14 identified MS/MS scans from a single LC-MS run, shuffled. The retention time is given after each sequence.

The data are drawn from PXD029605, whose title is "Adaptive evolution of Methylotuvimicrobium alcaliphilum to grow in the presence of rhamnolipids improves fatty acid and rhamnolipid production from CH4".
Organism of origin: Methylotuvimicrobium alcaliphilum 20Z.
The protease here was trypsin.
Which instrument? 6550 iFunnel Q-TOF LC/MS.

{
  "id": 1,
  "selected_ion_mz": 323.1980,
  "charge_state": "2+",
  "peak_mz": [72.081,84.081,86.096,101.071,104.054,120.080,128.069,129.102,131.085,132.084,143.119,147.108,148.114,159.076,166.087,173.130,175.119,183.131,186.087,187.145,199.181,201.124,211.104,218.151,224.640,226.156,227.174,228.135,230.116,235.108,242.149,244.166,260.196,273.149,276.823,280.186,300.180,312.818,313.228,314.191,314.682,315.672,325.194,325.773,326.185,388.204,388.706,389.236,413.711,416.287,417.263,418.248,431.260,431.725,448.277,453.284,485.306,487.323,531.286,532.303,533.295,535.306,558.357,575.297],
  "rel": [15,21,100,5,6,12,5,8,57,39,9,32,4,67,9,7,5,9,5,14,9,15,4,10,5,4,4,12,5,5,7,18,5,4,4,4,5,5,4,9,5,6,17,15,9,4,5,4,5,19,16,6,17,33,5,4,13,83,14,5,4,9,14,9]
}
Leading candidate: SAAGVIK (prob. 85%)
Assignments: 86.096 is Imm-L/I, 487.323 is y5, 159.076 is b2, 84.081 is Imm-K-NH3, 416.287 is y4, 244.166 is y5 2+, 72.081 is Imm-V, 558.357 is y6, 228.135 is internal AGV, 314.191 is precursor-H2O 2+, 129.102 is y1-H2O, 260.196 is y2, 230.116 is b3
tR = 6.3 min

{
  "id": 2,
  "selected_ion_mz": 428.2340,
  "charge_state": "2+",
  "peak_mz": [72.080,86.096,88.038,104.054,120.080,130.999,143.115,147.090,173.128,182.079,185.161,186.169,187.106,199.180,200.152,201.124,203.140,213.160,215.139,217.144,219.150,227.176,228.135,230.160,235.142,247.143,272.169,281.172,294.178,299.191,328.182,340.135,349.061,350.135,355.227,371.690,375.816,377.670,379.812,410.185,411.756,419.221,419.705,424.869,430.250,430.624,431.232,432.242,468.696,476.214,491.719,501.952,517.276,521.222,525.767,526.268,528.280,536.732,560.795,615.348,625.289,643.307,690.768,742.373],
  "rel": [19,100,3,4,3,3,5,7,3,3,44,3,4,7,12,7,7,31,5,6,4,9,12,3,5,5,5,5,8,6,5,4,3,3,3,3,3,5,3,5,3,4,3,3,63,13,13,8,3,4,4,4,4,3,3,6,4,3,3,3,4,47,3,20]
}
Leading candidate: IVDYAFK (prob. 90%)
Assignments: 86.096 is Imm-L/I, 643.307 is y5, 185.161 is a2, 213.160 is b2, 742.373 is y6, 72.080 is Imm-V, 294.178 is y2, 328.182 is b3, 528.280 is y4, 419.221 is precursor-H2O 2+, 625.289 is y5-H2O, 350.135 is internal DYA, 88.038 is Imm-D, 120.080 is Imm-F, 371.690 is y6 2+
tR = 14.4 min

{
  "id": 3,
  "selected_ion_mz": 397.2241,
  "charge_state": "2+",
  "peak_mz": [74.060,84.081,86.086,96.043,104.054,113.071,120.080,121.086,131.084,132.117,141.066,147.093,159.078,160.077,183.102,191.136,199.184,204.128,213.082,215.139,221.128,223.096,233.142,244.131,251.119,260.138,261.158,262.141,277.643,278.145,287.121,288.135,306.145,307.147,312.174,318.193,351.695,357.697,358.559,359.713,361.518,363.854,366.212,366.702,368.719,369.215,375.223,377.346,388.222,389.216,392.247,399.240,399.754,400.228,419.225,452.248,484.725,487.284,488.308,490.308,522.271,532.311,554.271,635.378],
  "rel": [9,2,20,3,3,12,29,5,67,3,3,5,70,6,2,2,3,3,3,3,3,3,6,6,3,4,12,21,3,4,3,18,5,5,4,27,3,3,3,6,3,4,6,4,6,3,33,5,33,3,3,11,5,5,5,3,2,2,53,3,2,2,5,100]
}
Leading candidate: GTFLIDK (prob. 98%)
Assignments: 635.378 is y5, 159.078 is b2, 131.084 is a2, 488.308 is y4, 375.223 is y3, 388.222 is precursor-H2O 2+, 120.080 is Imm-F, 318.193 is y5 2+, 262.141 is y2, 288.135 is b3-H2O, 261.158 is internal FL, 74.060 is Imm-T, 359.713 is y6-H2O 2+, 244.131 is y2-H2O, 368.719 is y6 2+, 419.225 is b4, 306.145 is b3, 278.145 is a3, 141.066 is b2-H2O, 84.081 is Imm-K-NH3, 532.311 is b5
tR = 16.0 min

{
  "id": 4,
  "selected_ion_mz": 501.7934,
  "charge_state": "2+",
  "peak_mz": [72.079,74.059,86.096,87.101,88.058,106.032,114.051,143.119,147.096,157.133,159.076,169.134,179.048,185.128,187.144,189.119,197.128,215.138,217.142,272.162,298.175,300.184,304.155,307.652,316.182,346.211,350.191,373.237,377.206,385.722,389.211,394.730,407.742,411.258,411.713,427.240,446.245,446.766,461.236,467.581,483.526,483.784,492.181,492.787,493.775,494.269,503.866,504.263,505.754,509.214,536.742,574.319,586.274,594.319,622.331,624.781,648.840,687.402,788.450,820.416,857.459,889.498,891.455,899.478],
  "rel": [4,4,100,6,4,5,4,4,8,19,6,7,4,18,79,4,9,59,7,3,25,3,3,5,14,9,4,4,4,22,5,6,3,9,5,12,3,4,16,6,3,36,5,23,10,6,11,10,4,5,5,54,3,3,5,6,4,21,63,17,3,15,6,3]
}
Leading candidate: LTTLLDQAK (prob. 99%)
Assignments: 86.096 is Imm-L/I, 187.144 is a2, 788.450 is y7, 215.138 is b2, 574.319 is y5, 298.175 is b3-H2O, 492.787 is precursor-H2O 2+, 385.722 is y7-H2O 2+, 687.402 is y6, 461.236 is y4, 889.498 is y8, 316.182 is b3, 346.211 is y3, 197.128 is b2-H2O, 411.258 is b4-H2O, 394.730 is y7 2+, 74.059 is Imm-T
tR = 16.9 min

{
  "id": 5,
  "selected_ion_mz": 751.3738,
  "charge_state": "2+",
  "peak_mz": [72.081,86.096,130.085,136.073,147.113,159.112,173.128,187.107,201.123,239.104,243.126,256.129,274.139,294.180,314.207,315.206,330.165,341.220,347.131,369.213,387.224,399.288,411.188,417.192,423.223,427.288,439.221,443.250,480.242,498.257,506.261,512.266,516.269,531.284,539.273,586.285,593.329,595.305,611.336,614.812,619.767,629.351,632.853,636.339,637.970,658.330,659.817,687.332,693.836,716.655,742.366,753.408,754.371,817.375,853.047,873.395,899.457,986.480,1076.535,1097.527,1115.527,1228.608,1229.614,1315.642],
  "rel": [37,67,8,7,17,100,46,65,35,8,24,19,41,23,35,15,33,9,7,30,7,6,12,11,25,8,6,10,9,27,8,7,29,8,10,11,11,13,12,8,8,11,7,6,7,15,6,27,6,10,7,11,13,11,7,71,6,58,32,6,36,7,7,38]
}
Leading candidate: SVSLELGETYEFK (prob. 99%)
Assignments: 159.112 is a2, 873.395 is y7, 86.096 is Imm-L/I, 187.107 is b2, 986.480 is y8, 173.128 is internal SL-CO, 274.139 is b3, 1315.642 is y11, 72.081 is Imm-V, 1115.527 is y9, 201.123 is internal SL, 330.165 is internal SLE, 369.213 is b4-H2O, 516.269 is b5, 498.257 is b5-H2O, 687.332 is y5, 423.223 is y3, 294.180 is y2, 256.129 is b3-H2O, 147.113 is y1, 658.330 is y11 2+, 611.336 is b6-H2O, 586.285 is y4, 629.351 is b6, 443.250 is internal SLEL, 614.812 is y10 2+, 130.085 is y1-NH3, 742.366 is precursor-H2O 2+, 1229.614 is y10 M+1, 136.073 is Imm-Y, 1228.608 is y10, 387.224 is b4, 1097.527 is y9-H2O
tR = 41.5 min

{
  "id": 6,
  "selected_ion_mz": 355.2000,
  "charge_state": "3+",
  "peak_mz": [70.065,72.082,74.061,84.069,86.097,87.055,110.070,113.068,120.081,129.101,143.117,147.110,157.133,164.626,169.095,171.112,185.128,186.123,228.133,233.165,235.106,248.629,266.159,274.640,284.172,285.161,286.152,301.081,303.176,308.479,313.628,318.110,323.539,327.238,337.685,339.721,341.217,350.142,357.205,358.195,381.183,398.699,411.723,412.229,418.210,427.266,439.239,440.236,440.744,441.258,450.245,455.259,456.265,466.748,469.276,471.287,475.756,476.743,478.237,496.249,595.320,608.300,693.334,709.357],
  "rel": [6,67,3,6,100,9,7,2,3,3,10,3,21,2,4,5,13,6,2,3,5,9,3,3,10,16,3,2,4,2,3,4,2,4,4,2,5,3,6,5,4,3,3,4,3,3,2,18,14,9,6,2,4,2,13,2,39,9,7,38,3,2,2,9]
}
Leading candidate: IAGINVPDHK (prob. 99%)
Assignments: 86.097 is Imm-L/I, 72.082 is Imm-V, 475.756 is y9 2+, 496.249 is y4, 157.133 is a2, 440.236 is y8 2+, 469.276 is b5, 185.128 is b2, 143.117 is internal GI-CO, 284.172 is y2, 87.055 is Imm-N, 709.357 is y6, 248.629 is y4 2+, 110.070 is Imm-H, 478.237 is y4-H2O, 450.245 is b9-H2O 2+, 70.065 is Imm-P, 171.112 is internal GI, 381.183 is y3-H2O, 266.159 is y2-H2O, 74.061 is y1 2+, 129.101 is y1-H2O, 411.723 is y7 2+, 350.142 is internal PDH, 595.320 is y5, 228.133 is internal IN, 466.748 is y9-H2O 2+
tR = 11.5 min

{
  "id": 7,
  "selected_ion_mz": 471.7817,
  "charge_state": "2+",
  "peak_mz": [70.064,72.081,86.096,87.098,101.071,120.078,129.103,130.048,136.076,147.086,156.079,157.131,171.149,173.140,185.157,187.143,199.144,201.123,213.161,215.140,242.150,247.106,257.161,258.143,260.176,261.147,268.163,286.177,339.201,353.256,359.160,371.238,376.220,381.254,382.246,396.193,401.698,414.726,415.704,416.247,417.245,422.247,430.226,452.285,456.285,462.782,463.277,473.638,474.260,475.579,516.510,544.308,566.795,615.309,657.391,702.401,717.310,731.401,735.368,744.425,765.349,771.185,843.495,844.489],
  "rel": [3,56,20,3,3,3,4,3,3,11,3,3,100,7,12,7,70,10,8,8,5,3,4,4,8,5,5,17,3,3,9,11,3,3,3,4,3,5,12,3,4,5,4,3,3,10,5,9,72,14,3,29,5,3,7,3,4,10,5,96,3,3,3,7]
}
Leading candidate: VVSLAGPTAK (prob. 99%)
Assignments: 171.149 is a2, 744.425 is y8, 199.144 is b2, 72.081 is Imm-V, 544.308 is y6, 86.096 is Imm-L/I, 286.177 is b3, 201.123 is y2-NH3, 462.782 is precursor-H2O 2+, 657.391 is y7, 463.277 is precursor-NH3 2+, 268.163 is b3-H2O, 422.247 is y9 2+, 242.150 is internal LAG, 129.103 is y1-H2O, 70.064 is Imm-P, 339.201 is internal LAGP, 416.247 is y4, 843.495 is y9, 452.285 is b5-H2O, 381.254 is b4-H2O
tR = 9.8 min

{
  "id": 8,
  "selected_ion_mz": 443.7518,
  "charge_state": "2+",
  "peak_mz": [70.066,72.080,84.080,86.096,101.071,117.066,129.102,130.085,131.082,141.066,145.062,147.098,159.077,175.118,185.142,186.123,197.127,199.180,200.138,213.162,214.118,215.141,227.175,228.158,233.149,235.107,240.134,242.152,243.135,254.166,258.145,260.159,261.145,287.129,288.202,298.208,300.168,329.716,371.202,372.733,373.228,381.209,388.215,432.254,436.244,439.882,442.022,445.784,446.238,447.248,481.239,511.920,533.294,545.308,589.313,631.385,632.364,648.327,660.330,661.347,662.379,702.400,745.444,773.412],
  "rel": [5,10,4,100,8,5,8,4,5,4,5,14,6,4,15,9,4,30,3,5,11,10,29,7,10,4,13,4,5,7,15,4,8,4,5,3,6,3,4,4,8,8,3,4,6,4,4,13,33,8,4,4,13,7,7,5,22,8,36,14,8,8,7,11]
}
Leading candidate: ILDQEIR (prob. 98%)
Assignments: 86.096 is Imm-L/I, 660.330 is y5, 199.180 is a2, 227.175 is b2, 773.412 is y6, 101.071 is Imm-Q, 545.308 is y4, 288.202 is y2, 175.118 is y1
tR = 9.9 min

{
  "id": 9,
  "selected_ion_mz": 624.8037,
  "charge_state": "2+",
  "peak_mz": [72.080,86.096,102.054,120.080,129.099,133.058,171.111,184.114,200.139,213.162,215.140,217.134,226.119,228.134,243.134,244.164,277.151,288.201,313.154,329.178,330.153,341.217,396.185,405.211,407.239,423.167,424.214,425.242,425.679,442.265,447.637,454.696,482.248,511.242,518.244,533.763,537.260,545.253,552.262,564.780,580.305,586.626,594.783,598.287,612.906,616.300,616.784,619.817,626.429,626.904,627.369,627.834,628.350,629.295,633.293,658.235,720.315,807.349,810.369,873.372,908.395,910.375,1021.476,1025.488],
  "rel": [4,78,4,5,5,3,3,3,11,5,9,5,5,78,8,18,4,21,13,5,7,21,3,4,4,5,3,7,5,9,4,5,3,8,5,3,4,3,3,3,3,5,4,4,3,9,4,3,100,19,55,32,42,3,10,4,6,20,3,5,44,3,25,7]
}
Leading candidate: INITSSDDDLR (prob. 99%)
Assignments: 228.134 is b2, 86.096 is Imm-L/I, 908.395 is y8, 1021.476 is y9, 288.201 is y2, 341.217 is b3, 807.349 is y7, 200.139 is a2, 215.140 is internal IT, 442.265 is b4, 511.242 is y9 2+, 425.242 is b4-NH3, 720.315 is y6, 454.696 is y8 2+
tR = 13.0 min

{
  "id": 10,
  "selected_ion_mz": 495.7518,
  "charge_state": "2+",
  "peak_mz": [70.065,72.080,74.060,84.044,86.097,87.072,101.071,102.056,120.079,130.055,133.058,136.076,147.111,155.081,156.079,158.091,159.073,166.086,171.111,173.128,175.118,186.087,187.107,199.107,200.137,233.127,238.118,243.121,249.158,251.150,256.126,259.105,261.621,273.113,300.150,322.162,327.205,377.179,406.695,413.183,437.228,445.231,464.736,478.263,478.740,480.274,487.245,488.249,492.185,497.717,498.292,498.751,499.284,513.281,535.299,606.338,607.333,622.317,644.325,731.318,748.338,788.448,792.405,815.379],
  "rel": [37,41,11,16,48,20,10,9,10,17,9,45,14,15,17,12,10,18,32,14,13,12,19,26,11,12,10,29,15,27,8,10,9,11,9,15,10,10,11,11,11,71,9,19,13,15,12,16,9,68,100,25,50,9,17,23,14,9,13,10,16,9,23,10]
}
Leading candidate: TPGEAGGVFR (prob. 99%)
Assignments: 445.231 is y9 2+, 72.080 is Imm-V, 70.065 is Imm-P, 171.111 is a2, 199.107 is b2, 606.338 is y6, 792.405 is y8, 535.299 is y5, 84.044 is Imm-E-H2O, 175.118 is y1, 487.245 is precursor-NH3 2+, 158.091 is y1-NH3, 186.087 is internal AGG, 74.060 is a1, 238.118 is b3-H2O, 120.079 is Imm-F, 102.056 is Imm-E, 256.126 is b3
tR = 9.5 min

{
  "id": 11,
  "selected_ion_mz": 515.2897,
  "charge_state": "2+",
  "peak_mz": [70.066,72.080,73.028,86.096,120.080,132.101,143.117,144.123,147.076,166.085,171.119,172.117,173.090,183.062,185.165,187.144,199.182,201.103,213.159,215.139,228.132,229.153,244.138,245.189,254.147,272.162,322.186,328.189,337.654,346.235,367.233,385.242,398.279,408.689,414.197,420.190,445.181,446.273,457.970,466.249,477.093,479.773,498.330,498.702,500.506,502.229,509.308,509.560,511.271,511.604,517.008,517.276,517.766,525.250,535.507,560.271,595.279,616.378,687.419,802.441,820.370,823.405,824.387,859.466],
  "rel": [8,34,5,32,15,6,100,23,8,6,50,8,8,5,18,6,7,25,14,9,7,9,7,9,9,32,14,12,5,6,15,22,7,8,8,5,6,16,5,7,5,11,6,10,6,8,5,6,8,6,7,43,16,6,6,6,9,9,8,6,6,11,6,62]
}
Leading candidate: AVGDAGLWLK (prob. 99%)
Assignments: 143.117 is a2, 859.466 is y8, 72.080 is Imm-V, 86.096 is Imm-L/I, 446.273 is y3, 479.773 is y9 2+, 616.378 is y5, 687.419 is y6, 414.197 is b5, 228.132 is b3, 802.441 is y7
tR = 29.6 min

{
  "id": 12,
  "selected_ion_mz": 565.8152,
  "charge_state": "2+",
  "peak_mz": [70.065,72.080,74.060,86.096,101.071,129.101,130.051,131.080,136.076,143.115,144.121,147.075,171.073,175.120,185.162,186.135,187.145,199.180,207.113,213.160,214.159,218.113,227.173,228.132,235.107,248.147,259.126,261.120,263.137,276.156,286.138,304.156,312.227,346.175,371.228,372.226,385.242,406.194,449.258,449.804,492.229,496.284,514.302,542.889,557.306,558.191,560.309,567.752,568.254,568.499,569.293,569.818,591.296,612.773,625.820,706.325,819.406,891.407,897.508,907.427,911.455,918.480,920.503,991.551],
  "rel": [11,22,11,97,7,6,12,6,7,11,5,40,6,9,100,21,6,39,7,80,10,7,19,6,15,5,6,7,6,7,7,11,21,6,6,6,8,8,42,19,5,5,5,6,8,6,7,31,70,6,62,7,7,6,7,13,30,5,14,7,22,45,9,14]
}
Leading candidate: VIVIDVSEEK (prob. 99%)
Assignments: 185.162 is a2, 86.096 is Imm-L/I, 213.160 is b2, 918.480 is y8, 819.406 is y7, 72.080 is Imm-V, 312.227 is b3, 706.325 is y6, 557.306 is precursor-NH3 2+, 591.296 is y5, 276.156 is y2, 129.101 is y1-H2O, 259.126 is y2-NH3, 492.229 is y4
tR = 20.8 min

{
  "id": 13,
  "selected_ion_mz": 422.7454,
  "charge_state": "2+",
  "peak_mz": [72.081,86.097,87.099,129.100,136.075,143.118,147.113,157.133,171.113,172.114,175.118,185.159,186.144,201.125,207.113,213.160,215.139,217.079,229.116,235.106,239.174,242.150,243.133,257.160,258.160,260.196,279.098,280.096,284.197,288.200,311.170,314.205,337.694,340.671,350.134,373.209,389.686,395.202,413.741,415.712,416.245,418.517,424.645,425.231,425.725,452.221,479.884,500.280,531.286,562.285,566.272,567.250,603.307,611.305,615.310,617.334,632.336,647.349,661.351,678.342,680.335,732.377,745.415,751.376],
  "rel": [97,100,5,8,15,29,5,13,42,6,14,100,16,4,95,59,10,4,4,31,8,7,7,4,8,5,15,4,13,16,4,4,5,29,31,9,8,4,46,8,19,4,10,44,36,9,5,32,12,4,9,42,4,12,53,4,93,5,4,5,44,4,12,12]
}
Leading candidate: VLTDAAVR (prob. 95%)
Assignments: 86.097 is Imm-L/I, 72.081 is Imm-V, 632.336 is y6, 213.160 is b2, 615.310 is y6-NH3, 413.741 is precursor-H2O 2+, 500.280 is b5, 175.118 is y1, 531.286 is y5, 745.415 is y7, 373.209 is y7 2+, 242.150 is internal AAV, 87.099 is Imm-L/I M+1, 314.205 is b3, 257.160 is y2-NH3
tR = 7.9 min

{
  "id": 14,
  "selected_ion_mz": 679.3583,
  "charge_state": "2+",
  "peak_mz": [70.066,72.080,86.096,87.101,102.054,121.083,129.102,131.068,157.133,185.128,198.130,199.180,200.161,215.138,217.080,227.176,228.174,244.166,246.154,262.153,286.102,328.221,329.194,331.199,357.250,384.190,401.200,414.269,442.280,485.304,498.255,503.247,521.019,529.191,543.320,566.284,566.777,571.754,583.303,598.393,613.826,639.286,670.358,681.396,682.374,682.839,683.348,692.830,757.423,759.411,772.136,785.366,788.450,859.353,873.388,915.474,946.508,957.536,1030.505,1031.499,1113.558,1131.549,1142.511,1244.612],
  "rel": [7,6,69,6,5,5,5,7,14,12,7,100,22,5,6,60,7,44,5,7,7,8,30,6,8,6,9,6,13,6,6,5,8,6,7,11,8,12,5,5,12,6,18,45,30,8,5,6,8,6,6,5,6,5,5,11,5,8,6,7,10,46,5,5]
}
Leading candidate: LITDSDDLAGLPK (prob. 99%)
Assignments: 199.180 is a2, 86.096 is Imm-L/I, 227.176 is b2, 1131.549 is y11, 244.166 is y2, 670.358 is precursor-H2O 2+, 157.133 is internal LA-CO, 185.128 is internal LA, 613.826 is y12-H2O 2+, 566.284 is y11 2+, 915.474 is y9, 1113.558 is y11-H2O, 357.250 is y3, 328.221 is b3, 70.066 is Imm-P, 87.101 is Imm-L/I M+1, 217.080 is internal TD, 1030.505 is y10, 414.269 is y4, 485.304 is y5, 215.138 is internal IT, 598.393 is y6, 129.102 is y1-H2O
tR = 29.4 min